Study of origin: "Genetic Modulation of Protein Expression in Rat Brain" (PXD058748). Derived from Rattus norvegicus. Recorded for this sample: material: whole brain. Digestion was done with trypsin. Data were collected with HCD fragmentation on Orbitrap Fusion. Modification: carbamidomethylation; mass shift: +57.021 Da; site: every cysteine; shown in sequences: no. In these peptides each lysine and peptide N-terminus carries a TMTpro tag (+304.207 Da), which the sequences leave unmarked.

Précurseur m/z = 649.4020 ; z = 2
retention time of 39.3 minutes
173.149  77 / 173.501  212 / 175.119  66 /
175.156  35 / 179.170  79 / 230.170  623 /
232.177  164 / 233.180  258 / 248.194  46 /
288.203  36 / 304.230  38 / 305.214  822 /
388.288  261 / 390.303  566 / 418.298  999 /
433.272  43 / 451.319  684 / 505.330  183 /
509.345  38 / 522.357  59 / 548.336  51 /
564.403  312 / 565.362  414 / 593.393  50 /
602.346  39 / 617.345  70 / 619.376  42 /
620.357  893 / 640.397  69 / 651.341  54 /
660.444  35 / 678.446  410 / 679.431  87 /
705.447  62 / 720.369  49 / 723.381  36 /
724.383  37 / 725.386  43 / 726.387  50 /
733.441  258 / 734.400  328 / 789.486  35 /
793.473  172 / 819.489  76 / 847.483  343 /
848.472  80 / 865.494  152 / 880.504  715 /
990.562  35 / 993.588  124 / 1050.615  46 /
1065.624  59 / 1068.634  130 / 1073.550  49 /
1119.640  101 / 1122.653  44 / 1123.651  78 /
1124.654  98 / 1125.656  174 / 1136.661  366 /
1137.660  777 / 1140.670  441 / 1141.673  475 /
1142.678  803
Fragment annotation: 305.214 [cleaved tag] | 390.303 [a1] | 418.298 [b1] | 451.319 [y1] | 505.330 [b2] | 548.336 [y3-NH3] | 565.362 [y3] | 602.346 [b3-H2O] | 620.357 [b3] | 640.397 [parent-H2O++] | 678.446 [y4] | 705.447 [a4] | 733.441 [b4] | 793.473 [y5] | 819.489 [a6] | 847.483 [b6] | 880.504 [y6]
Interpretation: LSDLGGK
Confidence: secure, 98%
Could also be: none
Modified residues: only the fixed ones; Formula: C45[13C]14H102N10[15N]4O17; Calculated monoisotopic mass: 1296.7898 Da; Share of listed intensity explained: 48%; Bonds covered: 5 of 6; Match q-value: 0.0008; From protein: RCG44871 (rCG_44871, A6I4S2); Position in protein: 2-8; Residues whose order the peaks leave open: none